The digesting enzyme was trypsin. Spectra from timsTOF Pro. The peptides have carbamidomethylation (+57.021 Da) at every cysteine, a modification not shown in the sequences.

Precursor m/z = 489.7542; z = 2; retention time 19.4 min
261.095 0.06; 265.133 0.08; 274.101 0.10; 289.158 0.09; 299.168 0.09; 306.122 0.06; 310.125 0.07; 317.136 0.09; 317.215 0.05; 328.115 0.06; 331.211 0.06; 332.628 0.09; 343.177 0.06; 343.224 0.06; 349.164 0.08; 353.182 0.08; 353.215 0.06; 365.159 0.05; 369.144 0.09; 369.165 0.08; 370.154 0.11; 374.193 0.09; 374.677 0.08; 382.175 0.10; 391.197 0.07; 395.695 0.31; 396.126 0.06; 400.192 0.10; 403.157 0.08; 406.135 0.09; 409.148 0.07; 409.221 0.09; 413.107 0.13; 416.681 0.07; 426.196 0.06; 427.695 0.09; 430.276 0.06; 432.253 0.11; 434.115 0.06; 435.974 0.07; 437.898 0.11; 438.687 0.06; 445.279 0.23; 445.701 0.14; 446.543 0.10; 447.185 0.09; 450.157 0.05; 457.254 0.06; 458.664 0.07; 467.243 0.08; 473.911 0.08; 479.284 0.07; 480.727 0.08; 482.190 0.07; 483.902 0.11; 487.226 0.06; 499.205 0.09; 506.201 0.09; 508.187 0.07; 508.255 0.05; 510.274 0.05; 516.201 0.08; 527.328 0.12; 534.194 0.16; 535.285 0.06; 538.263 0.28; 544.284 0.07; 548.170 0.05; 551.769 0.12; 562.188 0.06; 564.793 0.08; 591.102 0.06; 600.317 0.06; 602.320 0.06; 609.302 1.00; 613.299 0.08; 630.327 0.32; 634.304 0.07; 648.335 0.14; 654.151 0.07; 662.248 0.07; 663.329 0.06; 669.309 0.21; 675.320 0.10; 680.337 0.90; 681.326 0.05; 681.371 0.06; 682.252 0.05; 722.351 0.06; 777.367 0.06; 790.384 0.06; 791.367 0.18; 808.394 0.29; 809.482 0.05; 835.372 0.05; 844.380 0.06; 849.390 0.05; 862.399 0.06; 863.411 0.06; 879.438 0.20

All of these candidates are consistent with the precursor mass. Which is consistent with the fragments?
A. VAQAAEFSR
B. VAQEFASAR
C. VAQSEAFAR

VAQAAEFSR, option A.

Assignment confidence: 99%
Peak identities: 299.168 b3, 353.182 b4-NH3, 395.695 y7-H2O++, 409.221 y3, 538.263 y4, 609.302 y5, 680.337 y6, 790.384 y7-H2O, 791.367 y7-NH3, 808.394 y7, 862.399 y8-NH3, 879.438 y8